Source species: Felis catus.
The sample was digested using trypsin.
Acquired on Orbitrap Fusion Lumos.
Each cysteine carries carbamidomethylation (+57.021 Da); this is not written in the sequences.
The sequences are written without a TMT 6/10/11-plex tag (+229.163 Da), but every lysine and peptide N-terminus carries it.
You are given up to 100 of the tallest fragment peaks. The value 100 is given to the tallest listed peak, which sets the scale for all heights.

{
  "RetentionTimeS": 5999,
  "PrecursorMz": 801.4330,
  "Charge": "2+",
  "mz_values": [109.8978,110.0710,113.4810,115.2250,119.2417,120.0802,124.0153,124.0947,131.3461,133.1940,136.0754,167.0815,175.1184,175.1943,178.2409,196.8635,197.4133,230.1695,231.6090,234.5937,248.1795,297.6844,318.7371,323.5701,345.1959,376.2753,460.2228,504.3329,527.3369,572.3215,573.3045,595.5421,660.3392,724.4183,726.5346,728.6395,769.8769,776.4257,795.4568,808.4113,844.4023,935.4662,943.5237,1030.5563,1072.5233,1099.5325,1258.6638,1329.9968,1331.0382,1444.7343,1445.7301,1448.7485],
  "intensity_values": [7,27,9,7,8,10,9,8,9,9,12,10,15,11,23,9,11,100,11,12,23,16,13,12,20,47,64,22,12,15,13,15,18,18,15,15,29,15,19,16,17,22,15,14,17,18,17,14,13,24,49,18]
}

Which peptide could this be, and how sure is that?
DDLSFAGYQK
Confidence: 99%

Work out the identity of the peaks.
ion	m/z
cleaved tag	230.1695
b2	460.2228
y1	376.2753
y2	504.3329
b7	935.4662
b1	345.1959
y5	795.4568
b4	660.3392
y4	724.4183
b3	573.3045
imm(Y)	136.0754
imm(F)	120.0802

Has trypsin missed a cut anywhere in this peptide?
There are none.